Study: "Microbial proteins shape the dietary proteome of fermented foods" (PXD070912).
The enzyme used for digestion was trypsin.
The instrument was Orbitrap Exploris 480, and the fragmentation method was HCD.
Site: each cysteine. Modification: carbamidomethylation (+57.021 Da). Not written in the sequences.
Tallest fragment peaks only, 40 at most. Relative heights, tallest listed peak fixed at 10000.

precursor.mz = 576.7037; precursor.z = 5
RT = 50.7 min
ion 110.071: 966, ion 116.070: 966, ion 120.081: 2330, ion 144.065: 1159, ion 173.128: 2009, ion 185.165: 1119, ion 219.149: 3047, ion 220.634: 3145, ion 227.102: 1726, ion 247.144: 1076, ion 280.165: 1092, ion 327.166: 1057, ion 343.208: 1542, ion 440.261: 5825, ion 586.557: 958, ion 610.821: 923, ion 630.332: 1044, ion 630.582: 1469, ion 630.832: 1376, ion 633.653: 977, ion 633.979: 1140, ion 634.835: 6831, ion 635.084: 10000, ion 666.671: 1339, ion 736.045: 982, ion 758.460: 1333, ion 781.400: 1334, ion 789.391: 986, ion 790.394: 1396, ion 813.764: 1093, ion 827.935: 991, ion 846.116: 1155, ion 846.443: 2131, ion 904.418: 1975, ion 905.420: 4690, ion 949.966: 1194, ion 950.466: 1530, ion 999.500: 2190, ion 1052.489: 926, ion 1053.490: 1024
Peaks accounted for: y3 +PAR at 343.208, y4 +P at 440.261, y4^2 at 220.634, y15^2 at 827.935, y21^3 at 781.400, y22^3 +P at 813.764, y23^3 +P at 846.116, b1 +[+42.0106]-T at 144.065, b2-H2O at 227.102, a1 at 116.070, immonium H at 110.071, y23^3+i at 846.443
Best match: [+42.0106]-TTVPPHSVQVHTTTHRYEAGVVPPAR (90%)
Modified residues: acetylation on the N-terminus
Precursor mass error: -0.6 ppm
Intensity explained: 28%
Bond coverage: 7 of 25
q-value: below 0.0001
Stretches of unproven order: T2-V3, H6-H11, T12-V22, P24-R26